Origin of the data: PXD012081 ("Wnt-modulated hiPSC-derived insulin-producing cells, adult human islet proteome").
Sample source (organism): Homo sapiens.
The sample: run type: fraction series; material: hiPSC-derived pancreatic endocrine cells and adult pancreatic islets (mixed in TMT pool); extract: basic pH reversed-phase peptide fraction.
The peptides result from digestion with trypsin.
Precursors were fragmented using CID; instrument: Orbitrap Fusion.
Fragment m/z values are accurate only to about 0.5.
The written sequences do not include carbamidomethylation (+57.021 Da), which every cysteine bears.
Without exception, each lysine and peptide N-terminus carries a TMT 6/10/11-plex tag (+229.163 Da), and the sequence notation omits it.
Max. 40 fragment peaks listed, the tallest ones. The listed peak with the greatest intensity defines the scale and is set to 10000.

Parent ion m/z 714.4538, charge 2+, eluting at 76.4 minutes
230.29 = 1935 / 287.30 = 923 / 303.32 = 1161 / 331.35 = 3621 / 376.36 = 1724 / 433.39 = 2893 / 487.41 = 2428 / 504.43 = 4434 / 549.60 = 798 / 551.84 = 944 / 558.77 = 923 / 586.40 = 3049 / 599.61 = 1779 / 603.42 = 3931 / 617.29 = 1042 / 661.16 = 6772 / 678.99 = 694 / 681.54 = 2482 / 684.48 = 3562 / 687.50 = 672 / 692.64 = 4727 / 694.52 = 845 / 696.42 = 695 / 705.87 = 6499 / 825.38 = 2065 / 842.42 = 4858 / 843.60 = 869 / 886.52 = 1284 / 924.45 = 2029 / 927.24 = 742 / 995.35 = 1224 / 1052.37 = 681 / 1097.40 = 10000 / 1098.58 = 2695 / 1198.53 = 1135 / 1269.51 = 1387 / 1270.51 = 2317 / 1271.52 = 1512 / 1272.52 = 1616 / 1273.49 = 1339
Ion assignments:
a1 303.32
b1 331.35
y1 376.36
y2 433.39
y3-NH3 487.41
y3 504.43
y9++ 549.60
y4-NH3 586.40
b4 599.61
y4 603.42
b5-H2O 694.52
p-H2O++ 705.87
b6 825.38
y7 886.52
b7 924.45
y9 1097.40
y9 13C 1098.58
Suggested sequence: TPNGIIVAGK
Confidence: 0.99
Monoisotopic mass: 1426.8913 Da
Mass error: +1.2 ppm
Backbone bonds with an ion: 7 of 9
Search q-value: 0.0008
Source protein: Phosphorylase b kinase regulatory subunit beta (PHKB, Q93100)
Protein positions: 952-961
Taxon: Homo sapiens
Precursor neutral mass: 1426.893 Da